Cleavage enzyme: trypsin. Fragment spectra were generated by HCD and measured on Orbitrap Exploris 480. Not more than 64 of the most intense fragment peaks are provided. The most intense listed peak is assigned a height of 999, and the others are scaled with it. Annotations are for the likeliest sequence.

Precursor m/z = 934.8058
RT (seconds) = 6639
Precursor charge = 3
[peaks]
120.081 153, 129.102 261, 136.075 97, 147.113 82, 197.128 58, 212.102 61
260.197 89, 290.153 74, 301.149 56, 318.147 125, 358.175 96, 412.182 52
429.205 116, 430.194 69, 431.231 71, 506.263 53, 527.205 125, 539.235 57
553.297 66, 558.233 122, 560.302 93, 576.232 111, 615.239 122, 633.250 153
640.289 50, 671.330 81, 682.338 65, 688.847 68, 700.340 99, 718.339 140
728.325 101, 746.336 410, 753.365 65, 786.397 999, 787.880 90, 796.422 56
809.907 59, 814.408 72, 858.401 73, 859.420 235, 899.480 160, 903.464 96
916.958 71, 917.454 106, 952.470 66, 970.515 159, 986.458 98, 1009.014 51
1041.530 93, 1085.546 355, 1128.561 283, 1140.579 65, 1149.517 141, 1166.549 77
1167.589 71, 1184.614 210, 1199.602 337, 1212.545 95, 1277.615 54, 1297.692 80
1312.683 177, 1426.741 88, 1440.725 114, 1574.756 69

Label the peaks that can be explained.
147.113 y(1) +K
260.197 y(2) +L
560.302 y(5) +GQD
786.397 y(7) +PE
899.480 y(8) +I
970.515 y(9) +A
1085.546 y(10) +D
1184.614 y(11) +V
1297.692 y(12) +L
1426.741 y(13) +E
358.175 b(3) +[-17.0265]-QVF
858.401 b(8)
986.458 b(9) +Q
1149.517 b(10) +Y
1277.615 b(11) +K
688.847 b(12)^2 +V
753.365 b(13)^2 +E
809.907 b(14)^2 +L
916.958 b(16)^2 +VD
952.470 b(17)^2 +A
1009.014 b(18)^2 +I
129.102 y(1)-18
671.330 y(6)-18
1167.589 y(11)-17
412.182 b(4)-17
527.205 int. PEGQD
640.289 int. PEGQDL
120.081 Imm-F
136.075 Imm-Y
917.454 b(16)^2+i

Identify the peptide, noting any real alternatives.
{"[-17.0265]-QVFADKGEQYKVELVDAIPEGQDLK": "99%"}
Looks chimeric with: ASAAEQLASNLNFSTFAK, 2+, precursor 935.47. Ions: b(4) 301.149, b(5) 430.194, y(5) 553.297, y(7) 814.408, y(9) 1041.530, y(10) 1128.561, y(11) 1199.602, y(12) 1312.683